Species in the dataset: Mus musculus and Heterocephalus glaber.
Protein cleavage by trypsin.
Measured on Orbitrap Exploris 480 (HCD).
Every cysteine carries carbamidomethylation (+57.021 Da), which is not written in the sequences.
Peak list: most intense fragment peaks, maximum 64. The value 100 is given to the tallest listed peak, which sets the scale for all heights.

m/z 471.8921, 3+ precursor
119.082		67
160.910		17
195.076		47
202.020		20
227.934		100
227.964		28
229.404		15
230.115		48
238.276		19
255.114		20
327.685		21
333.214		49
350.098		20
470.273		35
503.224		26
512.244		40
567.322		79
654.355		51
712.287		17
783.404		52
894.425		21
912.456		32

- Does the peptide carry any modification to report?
  None to report.

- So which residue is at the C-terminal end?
  Lysine [K].

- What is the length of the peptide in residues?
  Number of residues: 13.

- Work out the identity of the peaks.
  * 567.32 = y5
* 783.40 = y7
* 654.36 = y6
* 333.21 = y3
* 230.12 = b2
* 512.24 = y9-NH3++
* 470.27 = y4
* 912.46 = y8
* 327.69 = y6++
* 894.43 = y8-H2O

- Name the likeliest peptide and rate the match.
  TQGSQEESPHSVK [near certain]

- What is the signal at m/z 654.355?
  At m/z 654.355: y6, corresponding to the last 6 residues (SPHSVK), charge 1+.